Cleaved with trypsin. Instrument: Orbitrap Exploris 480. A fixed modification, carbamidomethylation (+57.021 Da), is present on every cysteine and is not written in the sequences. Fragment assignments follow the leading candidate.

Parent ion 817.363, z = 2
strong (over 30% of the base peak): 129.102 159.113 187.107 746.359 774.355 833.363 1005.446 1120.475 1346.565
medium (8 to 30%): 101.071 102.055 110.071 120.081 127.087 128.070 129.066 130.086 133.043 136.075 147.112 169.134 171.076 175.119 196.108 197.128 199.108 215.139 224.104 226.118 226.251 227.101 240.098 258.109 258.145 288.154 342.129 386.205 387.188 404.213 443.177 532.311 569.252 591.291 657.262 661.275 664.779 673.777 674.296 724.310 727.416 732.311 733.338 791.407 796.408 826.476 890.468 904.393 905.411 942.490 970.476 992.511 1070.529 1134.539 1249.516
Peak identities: y11 1346.565, b2 187.107, y9 1120.475, y6 833.363, a2 159.113, y8 1005.446, Y immonium 136.075, y10 1249.516, y7 904.393, PED internal 342.129, y5 732.311, E immonium 102.055, y4 569.252, y1 175.119, TPED internal 443.177, C(cam) immonium 133.043, y12++ 724.310, y11-H2O++ 664.779, b3 288.154
Top hit: SVTPEDTATYYCAR (prob. 0.99)
Modifications: only the fixed ones; Chemical formula: C69H104N18O26S; Monoisotopic mass: 1632.7090 Da; Share of listed intensity explained: 36%; Cleavages seen: 10 of 13; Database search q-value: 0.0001; Order not shown by the fragments: S1-V2, Y11-A13
Likely interfering peptide: RQECSIPVCGQDQVTVAM[Oxidation]TPR, 3+, precursor 816.72. Ions: y5 591.291, b5 661.275, b6 774.355, y7 791.407, b8 970.476